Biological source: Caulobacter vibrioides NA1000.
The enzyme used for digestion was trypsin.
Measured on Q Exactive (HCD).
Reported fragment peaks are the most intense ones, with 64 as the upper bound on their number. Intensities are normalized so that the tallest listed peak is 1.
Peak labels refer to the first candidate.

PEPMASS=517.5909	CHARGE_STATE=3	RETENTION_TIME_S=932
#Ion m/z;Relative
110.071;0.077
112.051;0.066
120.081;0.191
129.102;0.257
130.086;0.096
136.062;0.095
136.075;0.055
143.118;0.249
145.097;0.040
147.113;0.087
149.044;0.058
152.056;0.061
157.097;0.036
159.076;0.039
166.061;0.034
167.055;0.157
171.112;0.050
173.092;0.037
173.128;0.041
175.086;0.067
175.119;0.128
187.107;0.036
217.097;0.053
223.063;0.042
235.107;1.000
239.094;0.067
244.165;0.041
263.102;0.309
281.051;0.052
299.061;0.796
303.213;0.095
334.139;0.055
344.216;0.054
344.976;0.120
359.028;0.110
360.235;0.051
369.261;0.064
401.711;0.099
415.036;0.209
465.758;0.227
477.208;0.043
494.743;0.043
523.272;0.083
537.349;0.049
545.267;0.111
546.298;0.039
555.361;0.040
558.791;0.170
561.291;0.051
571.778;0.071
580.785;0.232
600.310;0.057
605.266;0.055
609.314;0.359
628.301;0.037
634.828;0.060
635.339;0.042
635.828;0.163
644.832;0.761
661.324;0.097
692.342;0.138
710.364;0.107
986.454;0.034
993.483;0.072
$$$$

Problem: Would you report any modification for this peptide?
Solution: Nope.

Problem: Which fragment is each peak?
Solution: imm(F) = 120.081, y1-H2O = 129.102, y1-NH3 = 130.086, internal AT-CO = 145.097, y1 = 147.113, internal AT = 173.092, a2 = 235.107, b2 = 263.102, y2 = 303.213, b3 = 334.139, y5²⁺ = 344.216, y8²⁺ = 465.758, y9²⁺ = 523.272, y10²⁺ = 558.791, y11-H2O²⁺ = 600.310, y11²⁺ = 609.314, y12-H2O²⁺ = 635.828, y12²⁺ = 644.832

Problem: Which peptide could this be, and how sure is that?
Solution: DFATADGADRIDRK
Probability: 0.99

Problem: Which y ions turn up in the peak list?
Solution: y1, y2, y5, y8, y9, y10, y11 and y12.

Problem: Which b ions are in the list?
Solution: b2 and b3.